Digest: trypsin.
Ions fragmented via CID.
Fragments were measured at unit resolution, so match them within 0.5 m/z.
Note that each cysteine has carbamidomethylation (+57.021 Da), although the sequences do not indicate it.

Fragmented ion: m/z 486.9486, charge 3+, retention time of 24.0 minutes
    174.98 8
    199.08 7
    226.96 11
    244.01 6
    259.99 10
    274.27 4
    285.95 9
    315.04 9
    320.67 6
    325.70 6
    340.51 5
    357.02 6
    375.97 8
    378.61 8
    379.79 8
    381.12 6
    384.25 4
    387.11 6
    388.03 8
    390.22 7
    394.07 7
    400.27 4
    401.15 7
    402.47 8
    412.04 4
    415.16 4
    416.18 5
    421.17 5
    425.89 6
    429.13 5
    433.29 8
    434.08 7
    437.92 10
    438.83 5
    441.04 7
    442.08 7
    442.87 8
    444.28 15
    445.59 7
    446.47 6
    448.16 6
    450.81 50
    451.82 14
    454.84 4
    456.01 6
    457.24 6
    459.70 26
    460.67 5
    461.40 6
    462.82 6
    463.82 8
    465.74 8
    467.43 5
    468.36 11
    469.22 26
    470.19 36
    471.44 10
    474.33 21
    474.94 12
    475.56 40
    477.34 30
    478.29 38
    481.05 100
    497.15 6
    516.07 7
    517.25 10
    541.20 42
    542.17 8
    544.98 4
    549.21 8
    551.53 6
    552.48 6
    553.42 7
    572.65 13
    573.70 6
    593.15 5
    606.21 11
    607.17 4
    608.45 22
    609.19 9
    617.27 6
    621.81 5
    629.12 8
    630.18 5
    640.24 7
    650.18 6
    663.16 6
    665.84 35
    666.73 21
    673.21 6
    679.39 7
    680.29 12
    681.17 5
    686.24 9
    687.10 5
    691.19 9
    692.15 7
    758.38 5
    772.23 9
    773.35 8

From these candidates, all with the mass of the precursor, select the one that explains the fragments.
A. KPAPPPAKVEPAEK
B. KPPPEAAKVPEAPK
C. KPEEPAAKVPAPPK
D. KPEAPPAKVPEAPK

Answer: D (KPEAPPAKVPEAPK).

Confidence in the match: 99%
Peak assignments:
- 315.04: y3
- 444.28: y4
- 450.81: b9-H2O(2+)
- 459.70: b9(2+) or y9-H2O(2+)
- 469.22: y9(2+)
- 481.05: parent-H2O(3+)
- 517.25: y10(2+)
- 541.20: y5
- 542.17: y5 iso1
- 608.45: b12(2+) or y12-H2O(2+)
- 665.84: y13(2+)
- 691.19: b7